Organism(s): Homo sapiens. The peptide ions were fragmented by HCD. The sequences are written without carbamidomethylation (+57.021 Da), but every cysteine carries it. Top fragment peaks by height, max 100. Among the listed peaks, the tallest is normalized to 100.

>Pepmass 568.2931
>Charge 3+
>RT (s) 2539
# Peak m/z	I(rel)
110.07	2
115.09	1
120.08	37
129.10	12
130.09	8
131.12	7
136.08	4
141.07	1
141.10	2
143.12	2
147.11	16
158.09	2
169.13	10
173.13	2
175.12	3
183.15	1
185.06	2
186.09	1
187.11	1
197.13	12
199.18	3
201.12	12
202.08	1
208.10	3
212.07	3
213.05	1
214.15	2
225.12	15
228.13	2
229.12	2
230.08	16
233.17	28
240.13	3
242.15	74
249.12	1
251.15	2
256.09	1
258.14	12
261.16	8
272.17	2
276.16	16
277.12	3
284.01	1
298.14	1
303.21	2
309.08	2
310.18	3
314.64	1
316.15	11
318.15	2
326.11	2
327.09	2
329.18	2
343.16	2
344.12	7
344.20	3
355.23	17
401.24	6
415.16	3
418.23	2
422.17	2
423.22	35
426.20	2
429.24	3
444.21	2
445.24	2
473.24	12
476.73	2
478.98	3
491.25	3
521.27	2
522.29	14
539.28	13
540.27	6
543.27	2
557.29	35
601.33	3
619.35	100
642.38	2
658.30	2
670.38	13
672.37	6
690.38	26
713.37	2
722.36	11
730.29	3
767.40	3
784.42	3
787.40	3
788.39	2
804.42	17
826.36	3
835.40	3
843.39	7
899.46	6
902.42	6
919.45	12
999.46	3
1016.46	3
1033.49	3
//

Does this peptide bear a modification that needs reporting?
No modifications to list.

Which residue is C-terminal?
K (lysine).

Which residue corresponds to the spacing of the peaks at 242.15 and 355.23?
Gap 113.08: leucine or isoleucine (L/I), residue mass 113.08.

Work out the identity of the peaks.
147.11: y1 +K
276.16: y2 +E
423.22: y3 +F
522.29: y4 +V
619.35: y5 +P
310.18: y5^2+
690.38: y6 +A
804.42: y7 +N
919.45: y8 +D
1033.49: y9 +N
242.15: b2 +IQ
355.23: b3 +I
557.29: b5 +SD
670.38: b6 +I
784.42: b7 +N
129.10: y1-18
130.09: y1-17
258.14: y2-18
601.33: y5-18
672.37: y6-18
787.40: y7-17
902.42: y8-17
722.36: y13-18^2+
225.12: b2-17
539.28: b5-18
540.27: b5-17
767.40: b7-17
214.15: a2
642.38: a6
158.09: int NA-28
169.13: int PV-28
173.13: int IS-28
186.09: int NA
197.13: int PV
201.12: int IS
202.08: int ND-28
228.13: int IN
229.12: int DI
230.08: int ND
249.12: int FE-28
277.12: int FE
298.14: int ISD-18
316.15: int ISD
329.18: int QIS
343.16: int DIN
344.12: int NDN
344.20: int PVF
415.16: int NDNA
429.24: int ISDI
473.24: int PVFE
120.08: imm F

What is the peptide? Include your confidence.
IQISDINDNAPVFEK
Estimated confidence: confident